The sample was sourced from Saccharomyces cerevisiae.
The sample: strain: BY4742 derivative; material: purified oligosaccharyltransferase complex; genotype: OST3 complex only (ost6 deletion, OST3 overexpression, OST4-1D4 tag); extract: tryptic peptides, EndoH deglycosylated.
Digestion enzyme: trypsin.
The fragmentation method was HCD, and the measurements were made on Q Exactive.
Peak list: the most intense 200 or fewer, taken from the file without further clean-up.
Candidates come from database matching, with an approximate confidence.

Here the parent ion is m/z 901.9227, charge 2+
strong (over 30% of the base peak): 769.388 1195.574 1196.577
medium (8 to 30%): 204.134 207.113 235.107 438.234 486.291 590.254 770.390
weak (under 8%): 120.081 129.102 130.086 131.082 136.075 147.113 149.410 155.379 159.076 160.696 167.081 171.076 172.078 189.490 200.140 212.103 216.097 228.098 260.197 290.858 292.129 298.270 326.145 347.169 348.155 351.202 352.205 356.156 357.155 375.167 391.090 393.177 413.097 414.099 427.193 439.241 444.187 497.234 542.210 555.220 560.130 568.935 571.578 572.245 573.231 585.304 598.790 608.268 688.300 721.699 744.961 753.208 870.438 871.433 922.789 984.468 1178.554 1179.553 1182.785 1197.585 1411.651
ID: SFGTSQPNNTPSFSFGK
Confidence: 99%
Not ruled out: none found
Mods: none
Calculated monoisotopic mass: 1801.8271 Da
Matched intensity: 73%
Backbone bonds with an ion: 11 of 16
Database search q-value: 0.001
From protein: Nucleoporin NUP2 (NUP2, P32499)
Residues: 512-528
Taxon: Saccharomyces cerevisiae
Precursor neutral mass: 1801.831 Da
Termini: one end was not made by the enzyme
Order not shown by the fragments: S1-F2, S5-Q6, P7-N9, P11-S12
Fragment matches: {"120.08": "immonium F", "129.10": "y1-H2O", "130.09": "y1-NH3", "131.08": "int. GT-CO", "147.11": "y1", "159.08": "int. GT", "204.13": "y2", "207.11": "a2", "212.10": "int. PN", "216.10": "int. SQ", "235.11": "b2", "292.13": "b3", "326.15": "int. PNN", "351.20": "y3", "375.17": "b4-H2O", "393.18": "b4", "427.19": "int. SQPN", "438.23": "y4", "439.24": "y4 13C", "585.30": "y5", "590.25": "b6-H2O", "608.27": "b6", "688.30": "b7-NH3", "769.39": "y7", "770.39": "y7 13C", "870.44": "y8", "1178.55": "y11-NH3", "1179.55": "y11-NH3 13C", "1195.57": "y11", "1196.58": "y11 13C", "1197.59": "y11 13C2"}